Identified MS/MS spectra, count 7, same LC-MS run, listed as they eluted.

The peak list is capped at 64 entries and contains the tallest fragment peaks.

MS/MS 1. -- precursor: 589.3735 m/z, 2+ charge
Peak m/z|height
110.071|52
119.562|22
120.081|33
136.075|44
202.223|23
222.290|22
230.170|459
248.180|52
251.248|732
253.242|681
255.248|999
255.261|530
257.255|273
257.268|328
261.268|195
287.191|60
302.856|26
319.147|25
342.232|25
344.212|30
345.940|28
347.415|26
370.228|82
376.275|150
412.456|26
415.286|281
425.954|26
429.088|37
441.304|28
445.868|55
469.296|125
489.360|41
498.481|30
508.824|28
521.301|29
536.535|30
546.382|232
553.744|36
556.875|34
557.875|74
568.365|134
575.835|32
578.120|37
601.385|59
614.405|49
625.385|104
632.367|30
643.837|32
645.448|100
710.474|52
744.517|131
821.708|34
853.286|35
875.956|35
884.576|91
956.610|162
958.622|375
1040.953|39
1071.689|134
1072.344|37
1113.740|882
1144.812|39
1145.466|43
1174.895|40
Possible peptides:
* [TMT6plex]-GM[Oxidation]VVGIK[TMT6plex]: 0.90
Peaks accounted for: tag ion = 230.170, b1 = 287.191, b2-CH4SO = 370.228, y1 = 376.275, b3-CH4SO = 469.296, y2 = 489.360, y3 = 546.382, b4-CH4SO = 568.365, b5-CH4SO = 625.385, b4 = 632.367, y4 = 645.448, y5 = 744.517

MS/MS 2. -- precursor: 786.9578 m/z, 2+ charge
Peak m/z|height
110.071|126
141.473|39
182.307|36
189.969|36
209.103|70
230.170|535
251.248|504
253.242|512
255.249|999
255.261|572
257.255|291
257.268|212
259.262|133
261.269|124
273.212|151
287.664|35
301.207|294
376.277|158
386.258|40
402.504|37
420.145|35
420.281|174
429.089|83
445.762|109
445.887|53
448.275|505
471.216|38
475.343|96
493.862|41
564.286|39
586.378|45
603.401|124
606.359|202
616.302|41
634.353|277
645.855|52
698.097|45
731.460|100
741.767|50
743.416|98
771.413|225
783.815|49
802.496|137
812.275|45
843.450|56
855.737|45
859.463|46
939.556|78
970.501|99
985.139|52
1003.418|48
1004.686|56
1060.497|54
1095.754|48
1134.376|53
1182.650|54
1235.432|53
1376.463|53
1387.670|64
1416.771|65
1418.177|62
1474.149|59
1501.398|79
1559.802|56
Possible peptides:
* [TMT6plex]-AFWHAQQVK[TMT6plex]: 0.99
Peaks accounted for: H immonium = 110.071, tag ion = 230.170, a1 = 273.212, b1 = 301.207, y1 = 376.277, a2 = 420.281, b2 = 448.275, internal-FWH = 471.216, y2 = 475.343, y3-NH3 = 586.378, y3 = 603.401, a3 = 606.359, b3 = 634.353, y4 = 731.460, a4 = 743.416, b4 = 771.413, y5 = 802.496, y6 = 939.556, b6 = 970.501

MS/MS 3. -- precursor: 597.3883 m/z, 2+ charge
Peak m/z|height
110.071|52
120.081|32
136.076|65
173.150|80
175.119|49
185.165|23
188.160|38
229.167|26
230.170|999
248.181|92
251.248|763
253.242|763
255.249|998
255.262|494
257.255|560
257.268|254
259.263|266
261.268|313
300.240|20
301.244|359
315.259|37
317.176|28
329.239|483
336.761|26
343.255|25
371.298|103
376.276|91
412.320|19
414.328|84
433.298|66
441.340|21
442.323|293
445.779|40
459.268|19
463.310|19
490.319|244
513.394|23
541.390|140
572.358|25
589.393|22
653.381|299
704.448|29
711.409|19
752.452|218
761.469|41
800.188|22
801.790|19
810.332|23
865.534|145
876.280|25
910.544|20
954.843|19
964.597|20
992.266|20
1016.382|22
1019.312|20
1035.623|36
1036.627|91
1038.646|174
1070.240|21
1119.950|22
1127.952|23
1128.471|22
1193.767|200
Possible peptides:
* [TMT6plex]-VIVYGGK[TMT6plex]: 0.99
Peaks accounted for: Y immonium = 136.076, tag ion = 230.170, a1 = 301.244, b1 = 329.239, y1 = 376.276, a2 = 414.328, y2 = 433.298, b2 = 442.323, y3 = 490.319, a3 = 513.394, b3 = 541.390, y4 = 653.381, b4 = 704.448, y5 = 752.452, b5 = 761.469, y6 = 865.534, p = 1193.767

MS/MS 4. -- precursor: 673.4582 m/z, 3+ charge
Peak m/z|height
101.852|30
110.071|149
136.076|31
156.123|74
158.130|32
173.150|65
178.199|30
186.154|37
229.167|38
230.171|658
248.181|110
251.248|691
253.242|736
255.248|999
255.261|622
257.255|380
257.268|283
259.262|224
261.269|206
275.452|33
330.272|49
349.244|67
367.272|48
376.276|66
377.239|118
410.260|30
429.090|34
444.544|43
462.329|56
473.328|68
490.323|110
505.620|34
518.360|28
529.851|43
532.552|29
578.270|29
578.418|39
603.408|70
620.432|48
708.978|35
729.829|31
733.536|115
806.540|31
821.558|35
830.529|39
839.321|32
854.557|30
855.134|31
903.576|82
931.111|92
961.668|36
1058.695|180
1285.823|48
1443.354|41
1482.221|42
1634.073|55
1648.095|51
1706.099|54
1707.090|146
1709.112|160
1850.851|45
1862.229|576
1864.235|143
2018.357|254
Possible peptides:
* [TMT6plex]-FIIK[TMT6plex]PIDK[TMT6plex]K[TMT6plex]: 0.90
Peaks accounted for: tag ion = 230.171, a1 = 349.244, y2++ = 367.272, y1 = 376.276, b1 = 377.239, a2 = 462.329, b2 = 490.323, y5++ = 529.851, b3 = 603.408, y2 = 733.536, y8++ = 821.558, y5 = 1058.695, b7 = 1285.823, p = 2018.357

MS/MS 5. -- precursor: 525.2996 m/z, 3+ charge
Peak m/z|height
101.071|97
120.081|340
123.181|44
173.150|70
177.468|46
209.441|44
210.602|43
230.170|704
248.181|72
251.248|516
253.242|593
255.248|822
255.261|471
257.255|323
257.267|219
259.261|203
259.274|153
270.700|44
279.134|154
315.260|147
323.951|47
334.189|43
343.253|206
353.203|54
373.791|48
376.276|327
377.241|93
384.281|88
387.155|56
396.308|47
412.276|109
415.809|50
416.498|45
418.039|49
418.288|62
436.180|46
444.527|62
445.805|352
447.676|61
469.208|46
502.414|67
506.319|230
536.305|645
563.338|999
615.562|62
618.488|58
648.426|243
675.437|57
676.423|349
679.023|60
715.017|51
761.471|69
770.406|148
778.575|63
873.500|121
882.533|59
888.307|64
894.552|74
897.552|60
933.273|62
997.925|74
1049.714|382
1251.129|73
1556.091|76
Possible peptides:
* [TMT6plex]-LYGIQSFC[Carbamidomethyl]K[TMT6plex]: 0.99
Peaks accounted for: Q immonium = 101.071, F immonium = 120.081, tag ion = 230.170, a1 = 315.260, b1 = 343.253, y1 = 376.276, b2 = 506.319, y2 = 536.305, b3 = 563.338, a4 = 648.426, b4 = 676.423, y4 = 770.406, b6-H2O = 873.500

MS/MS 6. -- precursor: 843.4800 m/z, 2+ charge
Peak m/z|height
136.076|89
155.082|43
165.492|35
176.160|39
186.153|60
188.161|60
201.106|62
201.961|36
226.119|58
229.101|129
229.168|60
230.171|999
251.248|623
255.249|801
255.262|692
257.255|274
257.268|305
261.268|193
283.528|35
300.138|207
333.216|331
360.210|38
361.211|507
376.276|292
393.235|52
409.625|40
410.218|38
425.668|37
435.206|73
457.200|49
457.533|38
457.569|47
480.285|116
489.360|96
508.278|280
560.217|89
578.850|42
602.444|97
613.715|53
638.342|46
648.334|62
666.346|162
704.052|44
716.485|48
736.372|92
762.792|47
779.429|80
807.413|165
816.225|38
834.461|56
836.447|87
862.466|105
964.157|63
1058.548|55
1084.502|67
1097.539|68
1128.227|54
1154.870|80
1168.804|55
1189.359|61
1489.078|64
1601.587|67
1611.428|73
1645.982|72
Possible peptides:
* [TMT6plex]-MFPMAYNLIK[TMT6plex]: 0.99
Peaks accounted for: Y immonium = 136.076, tag ion = 230.171, internal-PMA = 300.138, a1 = 333.216, b1 = 361.211, y1 = 376.276, a2 = 480.285, y2 = 489.360, b2 = 508.278, y3 = 602.444, y4 = 716.485, b4 = 736.372, b5 = 807.413

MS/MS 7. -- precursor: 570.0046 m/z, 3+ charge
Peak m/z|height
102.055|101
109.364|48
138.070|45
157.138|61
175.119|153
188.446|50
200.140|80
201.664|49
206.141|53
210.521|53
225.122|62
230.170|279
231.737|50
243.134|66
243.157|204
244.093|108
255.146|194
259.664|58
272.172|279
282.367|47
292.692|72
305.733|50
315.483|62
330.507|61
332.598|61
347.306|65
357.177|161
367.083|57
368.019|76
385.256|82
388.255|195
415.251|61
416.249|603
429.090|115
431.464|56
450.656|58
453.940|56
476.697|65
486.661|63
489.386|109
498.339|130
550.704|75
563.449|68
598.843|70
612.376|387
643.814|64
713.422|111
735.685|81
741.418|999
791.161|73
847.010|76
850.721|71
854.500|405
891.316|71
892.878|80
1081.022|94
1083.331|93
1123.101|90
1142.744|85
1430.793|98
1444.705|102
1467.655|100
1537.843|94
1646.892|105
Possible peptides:
* [TMT6plex]-WPVELLENLLPR: 0.99
Peaks accounted for: E immonium = 102.055, y1 = 175.119, internal-EL-H2O = 225.122, tag ion = 230.170, internal-EL = 243.134, internal-EN = 244.093, y2-NH3 = 255.146, y2 = 272.172, internal-LEN = 357.177, y3 = 385.256, a1 = 388.255, b1 = 416.249, y4 = 498.339, b3 = 612.376, a4 = 713.422, b4 = 741.418, b5 = 854.500

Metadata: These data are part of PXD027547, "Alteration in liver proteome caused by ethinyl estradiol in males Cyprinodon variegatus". Sample origin: Cyprinodon variegatus. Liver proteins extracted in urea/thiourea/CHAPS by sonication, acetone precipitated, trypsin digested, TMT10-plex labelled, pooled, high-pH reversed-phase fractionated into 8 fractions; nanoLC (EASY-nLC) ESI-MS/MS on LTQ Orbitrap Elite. Conditions of this sample: run type: fraction series; material: liver; sex: male; TMT mix: 5 ethinyl estradiol 100 ng/L pools and 5 solvent control (DMSO) pools; time: 7 days exposure. Enzyme used for proteolysis: trypsin. The experiment used LTQ Orbitrap Elite as its mass spectrometer.